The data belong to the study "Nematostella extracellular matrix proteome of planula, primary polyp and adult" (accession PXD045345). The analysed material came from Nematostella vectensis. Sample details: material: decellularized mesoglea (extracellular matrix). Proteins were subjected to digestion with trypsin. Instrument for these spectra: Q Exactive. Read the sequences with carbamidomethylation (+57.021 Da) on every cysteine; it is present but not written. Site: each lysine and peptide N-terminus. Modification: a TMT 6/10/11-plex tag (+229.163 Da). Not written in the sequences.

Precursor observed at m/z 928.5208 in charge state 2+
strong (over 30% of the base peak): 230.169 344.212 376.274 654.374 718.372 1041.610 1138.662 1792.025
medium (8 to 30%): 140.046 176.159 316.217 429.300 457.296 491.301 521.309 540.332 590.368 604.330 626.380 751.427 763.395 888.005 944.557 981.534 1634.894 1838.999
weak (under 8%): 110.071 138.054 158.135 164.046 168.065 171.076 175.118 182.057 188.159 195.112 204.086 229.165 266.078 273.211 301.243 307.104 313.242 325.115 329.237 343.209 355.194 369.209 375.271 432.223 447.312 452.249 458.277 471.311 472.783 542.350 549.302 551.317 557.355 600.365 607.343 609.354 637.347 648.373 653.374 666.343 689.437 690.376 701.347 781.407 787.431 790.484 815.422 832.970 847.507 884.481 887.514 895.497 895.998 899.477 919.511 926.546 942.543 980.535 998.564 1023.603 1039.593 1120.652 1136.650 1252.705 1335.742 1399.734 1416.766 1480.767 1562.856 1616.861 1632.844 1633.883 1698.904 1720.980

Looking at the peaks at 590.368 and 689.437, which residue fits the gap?
The spacing of 99.069 matches valine (V), whose residue mass is 99.068.

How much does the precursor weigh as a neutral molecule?
Taking the proton mass 1.00728 off the m/z and then multiplying by 2 gives 1855.027 Da.

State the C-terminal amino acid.
K (lysine).

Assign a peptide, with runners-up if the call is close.
* NLM(ox)NPPPGTVVDK: almost certain

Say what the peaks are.
195.112 internal PP | 230.169 intact tag | 316.217 a1 | 344.212 b1 | 355.194 internal PGTV | 376.274 y1 | 429.300 a2 | 452.249 internal PPGTV | 457.296 b2 | 472.783 y7++ | 491.301 y2 | 521.309 y8++ | 540.332 b3-CH4SO | 549.302 internal PPPGTV | 551.317 internal PPGTVV | 590.368 y3 | 604.330 b3 | 654.374 b4-CH4SO | 689.437 y4 | 690.376 a4 | 701.347 b4-NH3 | 718.372 b4 | 751.427 b5-CH4SO | 787.431 a5 | 790.484 y5 | 815.422 b5 | 847.507 y6 | 919.511 precursor-H2O++ | 926.546 y7-H2O | 944.557 y7 | 1023.603 y8-H2O | 1041.610 y8 | 1120.652 y9-H2O | 1138.662 y9 | 1252.705 y10 | 1335.742 y11-CH4SO | 1399.734 y11 | 1416.766 b12-CH4SO | 1480.767 b12

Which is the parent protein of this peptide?
Piwi1 (A0A286RTH9), residues 770 to 782 (shared; other genes: 1).